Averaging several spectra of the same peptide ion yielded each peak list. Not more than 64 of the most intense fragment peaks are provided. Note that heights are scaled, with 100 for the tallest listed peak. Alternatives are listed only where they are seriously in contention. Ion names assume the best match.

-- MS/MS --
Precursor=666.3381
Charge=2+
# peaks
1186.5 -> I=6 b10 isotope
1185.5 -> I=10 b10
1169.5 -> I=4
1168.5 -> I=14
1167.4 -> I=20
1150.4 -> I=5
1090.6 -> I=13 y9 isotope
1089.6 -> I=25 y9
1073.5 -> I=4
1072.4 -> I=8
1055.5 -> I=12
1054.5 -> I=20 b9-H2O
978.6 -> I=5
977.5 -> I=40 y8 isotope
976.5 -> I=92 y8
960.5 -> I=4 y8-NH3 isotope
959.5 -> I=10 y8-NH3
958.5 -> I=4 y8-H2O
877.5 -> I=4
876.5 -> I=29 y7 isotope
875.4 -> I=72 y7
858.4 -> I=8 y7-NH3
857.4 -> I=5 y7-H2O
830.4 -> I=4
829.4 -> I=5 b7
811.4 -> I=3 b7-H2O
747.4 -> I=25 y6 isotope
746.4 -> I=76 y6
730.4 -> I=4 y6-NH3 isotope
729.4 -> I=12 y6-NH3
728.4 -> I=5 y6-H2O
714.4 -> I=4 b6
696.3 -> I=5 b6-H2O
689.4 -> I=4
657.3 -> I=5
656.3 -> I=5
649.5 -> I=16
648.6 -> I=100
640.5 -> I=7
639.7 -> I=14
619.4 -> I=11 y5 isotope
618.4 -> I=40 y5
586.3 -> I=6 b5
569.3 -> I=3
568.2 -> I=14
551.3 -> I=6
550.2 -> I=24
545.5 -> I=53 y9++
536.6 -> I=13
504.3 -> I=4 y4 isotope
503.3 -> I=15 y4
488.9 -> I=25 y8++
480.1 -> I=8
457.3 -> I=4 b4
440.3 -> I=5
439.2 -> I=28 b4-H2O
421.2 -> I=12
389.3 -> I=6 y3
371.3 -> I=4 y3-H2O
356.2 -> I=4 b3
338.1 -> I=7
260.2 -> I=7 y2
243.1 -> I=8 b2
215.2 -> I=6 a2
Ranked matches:
#1 ELLTEQDNEIK (prob. 0.99)
Mods: none
Calculated mass: 1330.6616 Da
Protein match: Alpha-S1-casein (Csn1s1, P02661)
Species: Rattus norvegicus
Order not fixed by the main ion series: E1-L2

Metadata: Organism(s): Rattus norvegicus. How were the ions fragmented? By CID. Fragments were measured at unit resolution, so match them within 0.5 m/z.